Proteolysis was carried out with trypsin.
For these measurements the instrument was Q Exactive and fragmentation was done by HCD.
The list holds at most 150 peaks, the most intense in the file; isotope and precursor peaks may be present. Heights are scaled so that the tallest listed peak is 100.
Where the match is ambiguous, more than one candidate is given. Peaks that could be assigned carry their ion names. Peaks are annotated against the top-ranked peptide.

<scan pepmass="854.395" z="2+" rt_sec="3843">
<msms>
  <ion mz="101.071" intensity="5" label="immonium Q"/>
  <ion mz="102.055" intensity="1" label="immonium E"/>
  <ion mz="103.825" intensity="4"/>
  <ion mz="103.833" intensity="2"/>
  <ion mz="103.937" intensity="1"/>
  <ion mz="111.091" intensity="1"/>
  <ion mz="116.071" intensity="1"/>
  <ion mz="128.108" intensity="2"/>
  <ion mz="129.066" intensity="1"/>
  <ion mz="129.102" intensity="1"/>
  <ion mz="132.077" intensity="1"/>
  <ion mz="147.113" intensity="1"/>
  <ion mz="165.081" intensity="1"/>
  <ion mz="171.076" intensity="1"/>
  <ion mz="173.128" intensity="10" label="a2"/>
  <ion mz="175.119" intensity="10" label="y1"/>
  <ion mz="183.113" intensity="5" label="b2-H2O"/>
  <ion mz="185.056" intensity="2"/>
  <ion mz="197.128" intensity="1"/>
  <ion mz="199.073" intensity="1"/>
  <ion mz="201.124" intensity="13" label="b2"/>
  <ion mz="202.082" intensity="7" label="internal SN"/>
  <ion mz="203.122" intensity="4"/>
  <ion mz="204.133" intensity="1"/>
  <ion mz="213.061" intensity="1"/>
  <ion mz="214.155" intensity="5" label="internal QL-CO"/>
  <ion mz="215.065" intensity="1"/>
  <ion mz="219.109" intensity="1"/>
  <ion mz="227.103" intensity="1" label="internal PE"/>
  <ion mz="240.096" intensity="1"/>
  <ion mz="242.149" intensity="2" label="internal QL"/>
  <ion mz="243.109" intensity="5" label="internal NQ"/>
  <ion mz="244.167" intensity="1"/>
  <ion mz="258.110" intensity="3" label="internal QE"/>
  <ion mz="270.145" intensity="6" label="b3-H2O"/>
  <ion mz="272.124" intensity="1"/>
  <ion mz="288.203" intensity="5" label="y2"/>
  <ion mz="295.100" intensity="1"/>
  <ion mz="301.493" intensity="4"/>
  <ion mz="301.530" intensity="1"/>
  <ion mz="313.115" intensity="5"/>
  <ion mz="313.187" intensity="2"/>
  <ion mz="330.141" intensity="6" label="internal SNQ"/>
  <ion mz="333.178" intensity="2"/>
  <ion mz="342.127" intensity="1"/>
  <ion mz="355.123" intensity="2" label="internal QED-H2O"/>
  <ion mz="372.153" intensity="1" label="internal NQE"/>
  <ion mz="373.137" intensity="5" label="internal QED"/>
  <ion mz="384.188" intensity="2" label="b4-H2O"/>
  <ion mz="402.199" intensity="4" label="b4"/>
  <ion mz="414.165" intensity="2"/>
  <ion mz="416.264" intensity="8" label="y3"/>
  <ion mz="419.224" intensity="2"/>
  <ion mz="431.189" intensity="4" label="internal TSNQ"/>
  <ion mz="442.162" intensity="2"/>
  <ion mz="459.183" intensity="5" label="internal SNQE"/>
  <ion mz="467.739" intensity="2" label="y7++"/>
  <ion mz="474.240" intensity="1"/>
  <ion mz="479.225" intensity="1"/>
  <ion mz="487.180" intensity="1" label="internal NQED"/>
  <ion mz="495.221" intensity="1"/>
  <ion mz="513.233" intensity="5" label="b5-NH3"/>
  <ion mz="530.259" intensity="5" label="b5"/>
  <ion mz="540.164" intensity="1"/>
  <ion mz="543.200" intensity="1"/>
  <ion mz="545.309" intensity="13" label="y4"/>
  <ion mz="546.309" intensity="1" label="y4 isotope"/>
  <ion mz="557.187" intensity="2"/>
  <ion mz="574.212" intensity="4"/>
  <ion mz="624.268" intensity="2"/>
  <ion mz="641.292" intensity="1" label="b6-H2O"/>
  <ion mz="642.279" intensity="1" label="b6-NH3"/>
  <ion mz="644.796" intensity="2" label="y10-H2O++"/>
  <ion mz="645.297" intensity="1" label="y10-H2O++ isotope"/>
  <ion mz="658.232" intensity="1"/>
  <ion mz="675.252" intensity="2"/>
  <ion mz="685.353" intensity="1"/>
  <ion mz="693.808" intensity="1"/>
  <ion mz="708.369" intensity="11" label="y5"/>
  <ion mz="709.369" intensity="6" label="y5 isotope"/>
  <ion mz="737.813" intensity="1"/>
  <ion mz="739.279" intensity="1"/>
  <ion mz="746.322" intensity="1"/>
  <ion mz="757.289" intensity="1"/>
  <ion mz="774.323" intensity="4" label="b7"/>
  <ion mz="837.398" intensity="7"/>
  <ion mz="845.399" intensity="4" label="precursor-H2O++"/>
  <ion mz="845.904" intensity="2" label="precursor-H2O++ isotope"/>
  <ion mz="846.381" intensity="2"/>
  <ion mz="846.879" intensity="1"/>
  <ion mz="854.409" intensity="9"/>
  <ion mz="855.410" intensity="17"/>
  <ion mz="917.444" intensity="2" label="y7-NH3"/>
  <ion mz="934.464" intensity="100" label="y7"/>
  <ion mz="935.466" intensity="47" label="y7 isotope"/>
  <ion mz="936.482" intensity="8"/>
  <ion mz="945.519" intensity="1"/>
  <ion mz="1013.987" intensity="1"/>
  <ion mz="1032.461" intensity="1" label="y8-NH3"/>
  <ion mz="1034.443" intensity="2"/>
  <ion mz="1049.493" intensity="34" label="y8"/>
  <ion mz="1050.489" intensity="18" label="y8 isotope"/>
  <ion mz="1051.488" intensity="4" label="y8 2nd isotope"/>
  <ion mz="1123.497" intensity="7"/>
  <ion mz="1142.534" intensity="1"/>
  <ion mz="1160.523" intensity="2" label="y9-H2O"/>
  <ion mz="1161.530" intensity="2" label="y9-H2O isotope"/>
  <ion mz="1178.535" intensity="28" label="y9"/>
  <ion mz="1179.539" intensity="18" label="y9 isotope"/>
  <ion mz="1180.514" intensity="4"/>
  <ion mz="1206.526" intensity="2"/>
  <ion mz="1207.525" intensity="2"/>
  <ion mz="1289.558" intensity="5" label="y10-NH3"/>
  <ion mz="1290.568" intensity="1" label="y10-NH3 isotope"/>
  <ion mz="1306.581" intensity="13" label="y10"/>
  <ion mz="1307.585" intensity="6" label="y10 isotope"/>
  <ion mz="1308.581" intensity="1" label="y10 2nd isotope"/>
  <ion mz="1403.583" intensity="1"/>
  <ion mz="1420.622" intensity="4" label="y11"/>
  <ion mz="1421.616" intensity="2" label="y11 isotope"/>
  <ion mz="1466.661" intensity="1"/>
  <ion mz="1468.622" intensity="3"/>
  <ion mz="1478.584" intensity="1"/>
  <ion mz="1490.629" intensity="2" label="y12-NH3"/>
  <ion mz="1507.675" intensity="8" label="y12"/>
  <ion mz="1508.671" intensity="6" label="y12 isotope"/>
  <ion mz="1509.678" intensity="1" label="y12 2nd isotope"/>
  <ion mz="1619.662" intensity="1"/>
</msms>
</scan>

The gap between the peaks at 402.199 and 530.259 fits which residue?
Between the peaks lies a gap of 128.060, matching glutamine (Q), for which the residue mass is 128.059.

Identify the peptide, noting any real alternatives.
  VTSNQEDPEYEQLR [very strong]

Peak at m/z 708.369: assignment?
That peak, m/z 708.369, is y5: the last 5 residues (YEQLR), charge 1+.

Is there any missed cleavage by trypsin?
Zero.

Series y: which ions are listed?
y1, y2, y3, y4, y5, y7, y8, y9, y10, y11 and y12.